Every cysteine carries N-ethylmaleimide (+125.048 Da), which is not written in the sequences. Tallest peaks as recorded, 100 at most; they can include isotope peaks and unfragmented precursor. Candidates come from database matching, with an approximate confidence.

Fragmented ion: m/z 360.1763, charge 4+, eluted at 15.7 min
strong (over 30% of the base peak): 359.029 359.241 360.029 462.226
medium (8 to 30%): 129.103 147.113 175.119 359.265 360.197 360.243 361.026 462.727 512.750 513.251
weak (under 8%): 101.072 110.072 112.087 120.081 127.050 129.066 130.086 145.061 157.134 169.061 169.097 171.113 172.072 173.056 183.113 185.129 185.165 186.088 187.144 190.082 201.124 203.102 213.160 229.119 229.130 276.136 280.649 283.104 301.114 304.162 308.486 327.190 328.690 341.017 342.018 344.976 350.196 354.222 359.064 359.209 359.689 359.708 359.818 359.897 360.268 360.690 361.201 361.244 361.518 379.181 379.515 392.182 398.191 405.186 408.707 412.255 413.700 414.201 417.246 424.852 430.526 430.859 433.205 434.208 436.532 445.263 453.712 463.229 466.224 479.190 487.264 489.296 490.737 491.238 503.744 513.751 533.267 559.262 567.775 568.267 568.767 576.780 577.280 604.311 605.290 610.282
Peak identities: 175.119 -> y1 +R; 445.263 -> y3 +RN; 280.649 -> y4^2+ +D; 413.700 -> y6^2+ +HE; 276.136 -> y6^3+; 462.226 -> y7^2+ +P; 308.486 -> y7^3+; 512.750 -> y8^2+ +T; 576.780 -> y9^2+ +Q; 605.290 -> y10^2+ +G; 229.119 -> b2 +LD; 405.186 -> y6-17^2+; 453.712 -> y7-17^2+; 503.744 -> y8-18^2+; 567.775 -> y9-18^2+; 568.267 -> y9-17^2+; 201.124 -> a2; 301.114 -> int(DGQ); 479.190 -> int(PHED); 101.072 -> immonium Q; 110.072 -> immonium H; 112.087 -> immonium R-17; 414.201 -> y6^2+ isotope; 462.727 -> y7^2+ isotope; 463.229 -> y7^2+ 2nd isotope; 513.251 -> y8^2+ isotope; 513.751 -> y8^2+ 2nd isotope; 568.767 -> y9-17^2+ isotope; 577.280 -> y9^2+ isotope
Best candidate: LDGQTPHEDRNR, probability 0.99
Modified residues: none | Formula: C57H92N22O22 | Cleavages seen: 8 of 11 | Protein match: Chromatin-remodeling complex ATPase chain Iswi (Iswi, Q24368) | Residues: 477-488 | Precursor neutral mass: 1436.676 Da | Stretches of unproven order: L1-D2, H7-E8, R10-N11

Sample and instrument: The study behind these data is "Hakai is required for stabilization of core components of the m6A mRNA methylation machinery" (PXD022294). The sample under study is from Drosophila melanogaster. The sample: strain: S2R+; material: cells; genotype: control knockdown (lacZ dsRNA). The proteins underwent trypsin digestion. Data were collected with HCD fragmentation on Q Exactive Plus.